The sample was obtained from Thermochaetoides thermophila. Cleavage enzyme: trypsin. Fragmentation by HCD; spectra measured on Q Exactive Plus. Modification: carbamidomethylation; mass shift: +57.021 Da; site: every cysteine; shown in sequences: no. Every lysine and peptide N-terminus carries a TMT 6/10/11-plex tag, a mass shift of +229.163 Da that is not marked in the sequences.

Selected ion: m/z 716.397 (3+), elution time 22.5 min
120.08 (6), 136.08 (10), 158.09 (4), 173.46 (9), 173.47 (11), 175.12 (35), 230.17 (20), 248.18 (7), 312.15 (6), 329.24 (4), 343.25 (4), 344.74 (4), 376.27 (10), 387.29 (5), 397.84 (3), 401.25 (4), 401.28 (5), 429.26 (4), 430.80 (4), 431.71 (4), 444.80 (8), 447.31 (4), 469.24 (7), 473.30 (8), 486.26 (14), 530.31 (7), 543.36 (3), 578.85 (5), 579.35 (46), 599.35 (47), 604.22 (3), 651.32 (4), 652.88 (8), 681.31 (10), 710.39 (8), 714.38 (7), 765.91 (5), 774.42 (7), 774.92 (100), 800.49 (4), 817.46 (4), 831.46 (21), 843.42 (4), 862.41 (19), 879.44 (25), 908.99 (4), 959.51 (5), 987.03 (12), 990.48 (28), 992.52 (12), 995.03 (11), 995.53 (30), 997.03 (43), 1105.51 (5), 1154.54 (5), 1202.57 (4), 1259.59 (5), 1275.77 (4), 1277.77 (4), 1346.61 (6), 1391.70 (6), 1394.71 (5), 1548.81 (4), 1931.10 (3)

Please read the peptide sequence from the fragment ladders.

A neutral mass of 2146.169 Da follows from the precursor at m/z 716.397 with charge 3+.

The y series goes from the C-terminus, and its starting value is water plus a proton (19.018):
y1 175.12: +156.10 = R
y ion 486.26: +311.14 = a stretch of undetermined residues
y ion 599.35: +113.09 = L/I
y ion 714.38: +115.03 = D
y ion 843.42: +129.04 = E
y ion 990.48: +147.06 = F
y ion 1105.51: +115.03 = D
y ion 1202.57: +97.06 = P
y ion 1259.59: +57.02 = G
y ion 1346.61: +87.02 = S
Step from the last y ion to MH+: 800.57 = a stretch of undetermined residues

So far the sequence reads [800.57 Da]SGPDFEDL[311.14 Da]R, with masses in place of the unread parts. Read L as L or I.

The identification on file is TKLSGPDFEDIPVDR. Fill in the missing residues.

(tmt)-TK(tmt)L accounts for the 800.57 gap (calc. 800.553).
PVD accounts for the 311.14 gap (calc. 311.148).
Its calculated mass is 2146.168 Da, and the precursor gives 2146.169.

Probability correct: 0.99
Peak identities: y1 175.12; y4 486.26; y5 599.35; y6 714.38; y7 843.42; y8 990.48; y9 1105.51; y10 1202.57; y11 1259.59; y12 1346.61; y14^2+ 908.99; b2^2+ 344.74; b3^2+ 401.28; b4^2+ 444.80; b5^2+ 473.30; b7^2+ 579.35; b8^2+ 652.88; b10 1548.81; b10^2+ 774.92; b11^2+ 831.46; b14^2+ 987.03; y1-17 158.09; y4-17 469.24; b10-18^2+ 765.91; parent-18^3+ 710.39; int. PVD 312.15; int. PDFED 604.22; immonium F 120.08; cleaved tag 230.17